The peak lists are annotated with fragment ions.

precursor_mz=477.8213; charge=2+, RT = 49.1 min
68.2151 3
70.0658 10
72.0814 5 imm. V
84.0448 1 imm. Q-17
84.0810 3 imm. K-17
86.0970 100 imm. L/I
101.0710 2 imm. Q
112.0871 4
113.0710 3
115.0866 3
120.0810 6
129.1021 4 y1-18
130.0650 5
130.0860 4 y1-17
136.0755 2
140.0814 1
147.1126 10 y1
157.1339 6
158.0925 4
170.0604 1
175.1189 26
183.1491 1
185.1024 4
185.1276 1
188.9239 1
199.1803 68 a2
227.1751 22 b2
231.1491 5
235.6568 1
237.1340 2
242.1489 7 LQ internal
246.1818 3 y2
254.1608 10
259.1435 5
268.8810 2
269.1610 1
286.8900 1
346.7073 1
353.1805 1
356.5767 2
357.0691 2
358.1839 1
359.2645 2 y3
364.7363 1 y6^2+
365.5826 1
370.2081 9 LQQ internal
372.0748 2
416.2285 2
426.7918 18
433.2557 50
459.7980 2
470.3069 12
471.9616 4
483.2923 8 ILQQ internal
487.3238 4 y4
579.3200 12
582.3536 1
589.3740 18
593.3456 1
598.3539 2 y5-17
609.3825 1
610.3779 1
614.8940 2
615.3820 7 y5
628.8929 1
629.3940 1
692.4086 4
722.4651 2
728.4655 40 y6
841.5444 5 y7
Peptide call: LILQQLVK
Confidence in the match: 0.99
Modified residues: none
Molecular formula: C45H83N11O11
Precursor mass error: +0.7 ppm
Explained intensity: 55%
Backbone bonds with an ion: 7 of 7
Neutral mass: 953.628 Da

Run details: The sample was taken from Saccharomyces cerevisiae. The study tests whether N-terminal acetyltransferases NatA, NatB and NatC bind translating ribosomes that make specific sets of proteins, especially mitochondrial precursors for NatC. Protein A-tagged catalytic subunits (Ard1p, Nat3p, Mak3p) were immunoprecipitated by selective translating ribosome affinity purification, with an untagged strain as control. Co-purified proteins were identified by label-free LC-MS/MS in two independent experiments. Recorded for this sample: strain: BY4741; material: cells; genotype: ARD1-protein A tagged; treatment: bait Ard1p (NatA); extract: IgG affinity purification of translating ribosomes (sel-TRAP). Proteins were cut into peptides with trypsin. These are HCD spectra acquired on Q Exactive.